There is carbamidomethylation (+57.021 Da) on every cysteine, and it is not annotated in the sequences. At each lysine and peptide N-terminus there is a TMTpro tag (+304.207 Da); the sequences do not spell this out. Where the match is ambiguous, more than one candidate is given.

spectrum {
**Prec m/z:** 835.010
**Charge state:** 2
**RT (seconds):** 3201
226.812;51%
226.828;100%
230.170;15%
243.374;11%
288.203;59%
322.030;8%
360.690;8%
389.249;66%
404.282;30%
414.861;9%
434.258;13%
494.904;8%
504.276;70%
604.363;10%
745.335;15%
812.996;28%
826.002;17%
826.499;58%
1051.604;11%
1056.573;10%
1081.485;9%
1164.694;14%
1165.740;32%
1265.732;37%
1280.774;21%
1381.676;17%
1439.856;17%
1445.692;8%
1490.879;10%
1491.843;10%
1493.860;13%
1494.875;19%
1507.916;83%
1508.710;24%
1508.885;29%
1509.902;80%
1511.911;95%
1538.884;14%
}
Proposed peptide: VTIKDDTIR
P(correct): 0.99
Modifications: only the fixed ones; Calculated monoisotopic mass: 1668.0067 Da; Intensity explained: 37%; Cleavages seen: 6 of 8; Protein's organism: Bdellovibrio bacteriovorus; Residues the ladder does not order: K4-D5, I8-R9
Identified fragments:
288.203,y(2)
389.249,y(3)
404.282,b(1)
504.276,y(4)
826.002,p-H2O²⁺
826.499,p-NH3²⁺
1051.604,y(6)
1164.694,y(7)
1165.740,b(5)
1265.732,y(8)
1280.774,b(6)

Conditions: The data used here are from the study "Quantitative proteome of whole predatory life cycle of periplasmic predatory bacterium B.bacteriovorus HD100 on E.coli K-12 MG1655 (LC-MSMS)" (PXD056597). Taxon: Bdellovibrio bacteriovorus HD100. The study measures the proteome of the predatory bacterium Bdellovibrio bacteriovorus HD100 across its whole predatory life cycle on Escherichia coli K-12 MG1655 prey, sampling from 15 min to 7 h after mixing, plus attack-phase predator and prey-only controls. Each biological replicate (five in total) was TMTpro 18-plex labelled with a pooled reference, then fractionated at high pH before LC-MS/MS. Experimental condition: strain: HD100 and K-12 MG1655; material: cell pellet; genotype: wild type; medium: Ca/HEPES buffer. Proteins were digested with trypsin. The data come from Orbitrap Fusion Lumos.